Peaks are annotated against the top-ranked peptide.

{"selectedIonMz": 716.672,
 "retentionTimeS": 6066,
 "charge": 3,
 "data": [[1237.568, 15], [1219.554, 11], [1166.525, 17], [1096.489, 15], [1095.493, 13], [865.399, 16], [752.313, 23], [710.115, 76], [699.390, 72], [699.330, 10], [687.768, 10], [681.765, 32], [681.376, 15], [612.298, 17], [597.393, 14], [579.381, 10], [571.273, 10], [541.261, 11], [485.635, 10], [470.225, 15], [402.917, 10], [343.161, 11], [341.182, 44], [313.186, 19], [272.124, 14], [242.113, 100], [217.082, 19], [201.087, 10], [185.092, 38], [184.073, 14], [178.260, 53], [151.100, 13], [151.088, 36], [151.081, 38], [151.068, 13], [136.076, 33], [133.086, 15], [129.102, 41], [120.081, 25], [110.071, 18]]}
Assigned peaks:
ion	m/z
y6	752.313
y7 +I	865.399
y9 +TE	1095.493
y10 +A	1166.525
y11 +A	1237.568
b2 +[Acetyl]-AA	185.092
b3 +G	242.113
b4 +V	341.182
b5 +E	470.225
b6 +A	541.261
b7 +A	612.298
y2-18	217.082
y11-18	1219.554
a4	313.186
internal EAA	272.124
internal EAAA	343.161
y9 iso1	1096.489
Best hit: [Acetyl]-AAGVEAAAEVAATEIKMEEES (confidence 99%)
Modified residues: acetylation on the N-terminus; Backbone bonds with an ion: 11 of 20; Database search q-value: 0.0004; Protein match: Heterogeneous nuclear ribonucleoprotein M (HNRNPM, P52272); Protein positions: 2-22; Stretches of unproven order: A1-A2, A8-V10, T13-E14, K16-S21

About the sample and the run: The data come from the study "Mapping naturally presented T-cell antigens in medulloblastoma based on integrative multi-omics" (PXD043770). Sample: Homo sapiens. Conditions of this sample: material: brain tumor tissue; clinical group: medulloblastoma; extract: HLA class II immunoprecipitation (Tü39 and L243). No protease step here; the peptides were measured undigested. Peptides were fragmented with HCD and the spectra were recorded on Orbitrap Fusion Lumos.